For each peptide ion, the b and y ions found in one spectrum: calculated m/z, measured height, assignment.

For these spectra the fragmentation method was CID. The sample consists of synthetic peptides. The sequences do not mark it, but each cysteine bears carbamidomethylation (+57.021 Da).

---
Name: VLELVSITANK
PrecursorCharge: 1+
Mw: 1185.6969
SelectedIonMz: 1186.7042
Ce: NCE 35
msms:
  342.202: 80  # b3
  433.241: 619  # y4
  455.286: 320  # b4
  546.325: 280  # y5
  554.355: 280  # b5
  633.357: 999  # y6
  641.387: 150  # b6
  732.425: 250  # y7
  754.471: 60  # b7
  845.509: 410  # y8
  855.519: 170  # b8
  926.556: 70  # b9
  974.552: 230  # y9
  1040.599: 60  # b10
  1087.636: 40  # y10

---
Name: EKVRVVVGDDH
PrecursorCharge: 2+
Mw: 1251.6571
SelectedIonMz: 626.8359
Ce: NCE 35
msms:
  271.104: 400  # y2
  271.614: 40  # y5^2
  321.148: 10  # y6^2
  357.213: 30  # b3
  370.682: 30  # y7^2
  386.131: 50  # y3
  443.152: 529  # y4
  448.733: 10  # y8^2
  491.788: 30  # b9^2
  498.267: 80  # y9^2
  513.314: 90  # b4
  542.221: 420  # y5
  549.301: 220  # b10^2
  562.315: 250  # y10^2
  612.383: 100  # b5
  641.289: 70  # y6
  711.451: 430  # b6
  740.357: 80  # y7
  810.520: 709  # b7
  867.541: 100  # b8
  896.458: 70  # y8
  982.568: 999  # b9
  995.527: 80  # y9
  1097.595: 899  # b10

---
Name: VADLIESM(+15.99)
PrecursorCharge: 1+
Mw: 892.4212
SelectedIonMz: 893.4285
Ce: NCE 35
msms:
  253.085: 20  # y2
  286.140: 90  # b3
  382.128: 170  # y3
  399.224: 240  # b4
  495.212: 250  # y4
  512.308: 739  # b5
  608.296: 120  # y5
  641.350: 999  # b6
  723.323: 140  # y6
  728.383: 559  # b7
  794.360: 20  # y7

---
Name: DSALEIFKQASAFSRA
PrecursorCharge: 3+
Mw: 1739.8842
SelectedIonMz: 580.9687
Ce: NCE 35
msms:
  246.156: 228  # y2
  274.103: 57  # b3
  276.150: 29  # y5^2
  319.666: 29  # y6^2
  333.188: 171  # y3
  387.187: 86  # b4
  452.742: 57  # b8^2
  480.257: 913  # y4
  483.262: 57  # y9^2
  516.230: 114  # b5
  516.772: 742  # b9^2
  551.294: 999  # y5
  552.290: 828  # b10^2
  556.796: 228  # y10^2
  595.806: 342  # b11^2
  613.338: 200  # y11^2
  629.314: 86  # b6
  631.325: 457  # b12^2
  638.326: 400  # y6
  677.859: 285  # y12^2
  704.859: 114  # b13^2
  709.363: 86  # y7
  734.401: 114  # y13^2
  748.375: 200  # b14^2
  769.920: 143  # y14^2
  776.383: 86  # b7
  813.436: 29  # y15^2
  826.426: 799  # b15^2
  904.477: 57  # b8
  1032.536: 57  # b9
  1103.573: 29  # b10

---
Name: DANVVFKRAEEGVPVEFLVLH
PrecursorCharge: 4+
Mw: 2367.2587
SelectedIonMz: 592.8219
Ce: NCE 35
msms:
  241.160: 12  # y4^2
  269.161: 97  # y2
  314.694: 158  # y5^2
  368.229: 195  # y3
  379.216: 37  # y6^2
  400.183: 24  # b4
  472.581: 37  # b13^3
  481.313: 219  # y4
  499.251: 37  # b5
  537.954: 37  # b15^3
  555.321: 12  # y10^2
  565.801: 24  # b10^2
  574.989: 49  # y15^3
  580.969: 49  # b16^3
  628.382: 426  # y5
  629.992: 171  # b17^3
  630.323: 244  # b11^2
  646.320: 12  # b6
  658.833: 73  # b12^2
  700.709: 49  # b19^3
  708.367: 999  # b13^2
  738.404: 37  # b20^3
  757.424: 402  # y6
  797.933: 24  # y14^2
  806.428: 305  # b15^2
  856.493: 24  # y7
  870.949: 524  # b16^2
  944.484: 341  # b17^2
  953.545: 24  # y8
  1001.553: 37  # b9

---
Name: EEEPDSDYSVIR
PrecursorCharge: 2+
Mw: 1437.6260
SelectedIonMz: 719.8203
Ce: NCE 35
msms:
  259.092: 20  # b2
  288.203: 130  # y2
  387.271: 70  # y3
  388.135: 80  # b3
  474.303: 190  # y4
  526.256: 999  # y9^2
  590.778: 100  # y10^2
  637.367: 160  # y5
  687.247: 10  # b6
  752.394: 130  # y6
  802.274: 10  # b7
  839.426: 130  # y7
  954.453: 50  # y8
  965.337: 20  # b8
  1051.505: 549  # y9
  1052.369: 300  # b9
  1151.438: 10  # b10
  1180.548: 60  # y10
  1264.522: 20  # b11

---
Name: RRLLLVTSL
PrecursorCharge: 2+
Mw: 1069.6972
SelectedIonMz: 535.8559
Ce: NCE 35
msms:
  219.134: 300  # y2
  270.192: 110  # b4^2
  313.210: 400  # b2
  320.182: 130  # y3
  326.734: 400  # b5^2
  376.269: 500  # b6^2
  419.250: 70  # y4
  426.294: 130  # b3
  426.793: 629  # b7^2
  457.805: 150  # y8^2
  470.309: 999  # b8^2
  539.378: 20  # b4
  645.418: 30  # y6
  652.462: 110  # b5
  751.530: 160  # b6
  758.502: 20  # y7
  852.578: 40  # b7
  914.603: 50  # y8
  939.610: 70  # b8

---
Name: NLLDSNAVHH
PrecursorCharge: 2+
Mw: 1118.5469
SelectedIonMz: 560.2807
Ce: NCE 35
msms:
  228.134: 270  # b2
  293.136: 60  # y2
  332.662: 20  # y6^2
  341.218: 360  # b3
  390.175: 20  # y7^2
  392.204: 90  # y3
  446.717: 529  # y8^2
  456.245: 110  # b4
  463.241: 100  # y4
  482.746: 10  # b9^2
  503.259: 180  # y9^2
  543.277: 320  # b5
  577.284: 80  # y5
  657.320: 20  # b6
  664.316: 320  # y6
  728.357: 60  # b7
  779.343: 999  # y7
  827.426: 40  # b8
  892.427: 879  # y8
  964.485: 80  # b9